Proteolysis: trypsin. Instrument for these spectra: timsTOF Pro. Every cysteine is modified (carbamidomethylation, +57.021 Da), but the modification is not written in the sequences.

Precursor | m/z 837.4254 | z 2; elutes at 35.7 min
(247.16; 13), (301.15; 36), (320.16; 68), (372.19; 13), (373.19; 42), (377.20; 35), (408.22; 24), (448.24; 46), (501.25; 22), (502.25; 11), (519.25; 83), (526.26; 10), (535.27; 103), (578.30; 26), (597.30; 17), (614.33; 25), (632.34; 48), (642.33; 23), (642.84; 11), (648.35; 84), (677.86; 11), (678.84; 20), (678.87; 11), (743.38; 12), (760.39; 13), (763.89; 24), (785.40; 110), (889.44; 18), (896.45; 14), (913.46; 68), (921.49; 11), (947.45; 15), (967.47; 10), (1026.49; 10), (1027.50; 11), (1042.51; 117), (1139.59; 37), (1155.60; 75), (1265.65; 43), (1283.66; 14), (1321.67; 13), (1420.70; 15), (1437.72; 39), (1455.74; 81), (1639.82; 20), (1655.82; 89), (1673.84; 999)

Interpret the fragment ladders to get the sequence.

The precursor at m/z 837.4254 with charge 2+ has a neutral mass of 1672.836 Da.

The y-ion series, read from the C-terminus, with a start of 19.018 (water plus a proton):
y(n) 377.20: +358.18 = a gap, left open
y(n) 448.24: +71.04 = A
y(n) 535.27: +87.03 = S
y(n) 648.35: +113.08 = L/I
y(n) 785.40: +137.05 = H
y(n) 913.46: +128.06 = Q
y(n) 1042.51: +129.05 = E
y(n) 1155.60: +113.09 = L/I
y(n) 1283.66: +128.06 = Q
y(n) 1455.74: +172.08 = possibly A + T
Final y -> MH+: 218.10 = possibly A + F

b series, N-terminal residue first, counted from a proton (1.007):
b(n) 320.16: +319.15 = possibly R + Y
b(n) 519.25: +199.09 = possibly A + Q
b(n) 632.34: +113.09 = L/I
b(n) 889.44: +257.10 = possibly A + W, or C(+57.02) + P, or E + Q
b(n) 1026.49: +137.05 = H

The complement of y 1455.74 lies 101.05 from b 320.16: T
The complement of y 1283.66 lies 71.03 from b 320.16: A

What the steps support is [218.10 Da]TAQLEQHLSA[358.18 Da]; they leave the rest open. Mass does not tell L from I, so L stands for either.

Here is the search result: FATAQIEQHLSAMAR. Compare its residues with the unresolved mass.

218.10 = FA (calculated 218.106)
358.18 = MAR (calculated 358.179)
Calculated mass 1672.836 Da; observed 1672.836 Da.

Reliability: 0.99
Explained peaks: 301.15 internal TAQ, 320.16 b3, 372.19 internal ATAQ, 373.19 b4-H2O, 377.20 y3, 448.24 y4, 501.25 b5-H2O, 519.25 b5, 535.27 y5, 578.30 y10 2+, 614.33 b6-H2O, 632.34 b6, 642.33 y11 2+, 648.35 y6, 743.38 b7-H2O, 763.89 y14 2+, 785.40 y7, 889.44 b8, 896.45 y8-NH3, 913.46 y8, 1026.49 b9, 1042.51 y9, 1139.59 b10, 1155.60 y10, 1265.65 y11-H2O, 1283.66 y11, 1437.72 y13-H2O, 1455.74 y13, 1673.84 p